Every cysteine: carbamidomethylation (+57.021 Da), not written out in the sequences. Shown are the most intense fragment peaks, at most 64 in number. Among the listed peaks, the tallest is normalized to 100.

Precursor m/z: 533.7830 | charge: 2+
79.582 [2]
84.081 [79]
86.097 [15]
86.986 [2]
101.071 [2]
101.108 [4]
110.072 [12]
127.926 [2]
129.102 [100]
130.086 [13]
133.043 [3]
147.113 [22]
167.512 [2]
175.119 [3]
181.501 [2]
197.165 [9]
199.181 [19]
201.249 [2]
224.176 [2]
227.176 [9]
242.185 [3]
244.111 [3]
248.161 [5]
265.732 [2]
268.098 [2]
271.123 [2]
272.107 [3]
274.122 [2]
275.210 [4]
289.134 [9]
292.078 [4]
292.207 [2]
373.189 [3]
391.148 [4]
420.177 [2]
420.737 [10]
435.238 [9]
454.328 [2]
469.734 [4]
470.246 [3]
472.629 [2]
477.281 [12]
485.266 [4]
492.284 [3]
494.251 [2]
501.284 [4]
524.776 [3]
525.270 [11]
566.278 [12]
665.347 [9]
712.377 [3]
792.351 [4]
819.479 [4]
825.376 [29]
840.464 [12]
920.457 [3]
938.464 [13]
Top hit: KLCVMCKK
Certainty: near certain
Formula: C44H83N13O11S3 | Monoisotopic mass: 1065.5497 Da | Intensity explained: 69% | Cleavages seen: 7 of 7 | Protein match: Zinc finger MYM-type protein 2 (ZMYM2, Q9UBW7) | Protein's organism: Homo sapiens | Neutral mass: 1065.551 Da | Order not fixed by the main ion series: none
Peak identities: 84.081 -> imm K-NH3 | 86.097 -> imm L/I | 101.108 -> a1+ | 129.102 -> y1-H2O+ | 130.086 -> y1-NH3+ | 133.043 -> imm C(cam) | 147.113 -> y1+ | 224.176 -> b2-H2O+ | 242.185 -> b2+ | 275.210 -> y2+ | 373.189 -> LCV internal | 391.148 -> CVM internal | 435.238 -> y3+ | 469.734 -> y7++ | 501.284 -> b4+ | 524.776 -> precursor-H2O++ | 525.270 -> precursor-NH3++ | 566.278 -> y4+ | 665.347 -> y5+ | 792.351 -> b6+ | 825.376 -> y6+ | 920.457 -> b7+ | 938.464 -> y7+

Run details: The sample was obtained from Homo sapiens. Experimental condition: strain: U2OS; treatment: hydroxyurea; time: 2 h; extract: His10-SUMO-2 conjugate purification (denaturing). Digestion: trypsin. Method used for fragmentation: HCD.